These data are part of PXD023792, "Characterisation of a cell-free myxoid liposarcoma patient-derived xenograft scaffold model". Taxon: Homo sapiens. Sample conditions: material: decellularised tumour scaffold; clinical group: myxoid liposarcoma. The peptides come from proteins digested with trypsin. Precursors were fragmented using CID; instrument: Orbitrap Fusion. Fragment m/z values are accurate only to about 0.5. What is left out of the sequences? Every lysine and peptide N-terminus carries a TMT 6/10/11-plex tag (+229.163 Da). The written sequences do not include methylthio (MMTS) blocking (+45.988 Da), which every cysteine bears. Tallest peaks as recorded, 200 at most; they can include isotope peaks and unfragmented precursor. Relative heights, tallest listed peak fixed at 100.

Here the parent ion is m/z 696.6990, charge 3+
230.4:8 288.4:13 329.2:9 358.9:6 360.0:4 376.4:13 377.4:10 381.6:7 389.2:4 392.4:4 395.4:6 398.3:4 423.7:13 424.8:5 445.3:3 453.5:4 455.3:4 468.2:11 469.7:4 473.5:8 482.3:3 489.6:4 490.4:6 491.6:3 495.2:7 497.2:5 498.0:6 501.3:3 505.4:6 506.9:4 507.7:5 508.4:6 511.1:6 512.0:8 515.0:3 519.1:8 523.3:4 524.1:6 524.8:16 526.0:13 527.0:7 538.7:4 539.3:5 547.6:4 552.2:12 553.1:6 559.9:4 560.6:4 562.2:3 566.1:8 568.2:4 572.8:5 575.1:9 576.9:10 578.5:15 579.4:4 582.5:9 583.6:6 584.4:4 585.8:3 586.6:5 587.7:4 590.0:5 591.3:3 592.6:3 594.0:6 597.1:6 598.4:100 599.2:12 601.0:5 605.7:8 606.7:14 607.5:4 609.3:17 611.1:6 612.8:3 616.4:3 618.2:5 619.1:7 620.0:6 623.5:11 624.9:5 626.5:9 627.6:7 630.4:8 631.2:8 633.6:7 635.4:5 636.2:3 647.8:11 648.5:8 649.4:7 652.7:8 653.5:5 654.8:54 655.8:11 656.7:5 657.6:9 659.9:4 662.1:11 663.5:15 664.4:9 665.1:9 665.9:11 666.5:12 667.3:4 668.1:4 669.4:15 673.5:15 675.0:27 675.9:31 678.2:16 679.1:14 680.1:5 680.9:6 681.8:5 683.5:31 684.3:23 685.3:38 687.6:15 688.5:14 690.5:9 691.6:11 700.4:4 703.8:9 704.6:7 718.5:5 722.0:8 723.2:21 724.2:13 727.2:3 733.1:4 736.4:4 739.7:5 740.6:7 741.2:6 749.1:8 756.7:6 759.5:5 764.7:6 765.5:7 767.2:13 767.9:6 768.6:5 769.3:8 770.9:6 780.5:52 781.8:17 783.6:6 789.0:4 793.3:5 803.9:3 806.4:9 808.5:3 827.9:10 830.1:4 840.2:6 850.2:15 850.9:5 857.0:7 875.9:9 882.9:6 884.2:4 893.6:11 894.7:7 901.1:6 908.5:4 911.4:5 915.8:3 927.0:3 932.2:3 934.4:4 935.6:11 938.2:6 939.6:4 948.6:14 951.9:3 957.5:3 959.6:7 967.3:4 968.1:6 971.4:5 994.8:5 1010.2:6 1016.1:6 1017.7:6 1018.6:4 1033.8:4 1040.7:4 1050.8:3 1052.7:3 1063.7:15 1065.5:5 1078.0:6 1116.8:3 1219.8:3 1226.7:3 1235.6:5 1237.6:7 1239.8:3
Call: SFNLPM[Oxidation]LM[Oxidation]LGGGGYTIR, near certain
Modifications: oxidation on M6 and oxidation on M8
Precursor mass error: +0.2 ppm
Cleavages seen: 8 of 16
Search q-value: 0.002
Protein's organism: Homo sapiens
Stretches of unproven order: S1-M6, L7-M8, T15-R17
Peaks accounted for:
ion	m/z
y3	389.2
y4	552.2
y4 13C	553.1
b8^2	598.4
y5	609.3
b9^2	654.8
y6	666.5
b10^2	683.5
y8	780.5
y9	893.6
y9 13C	894.7
b6	935.6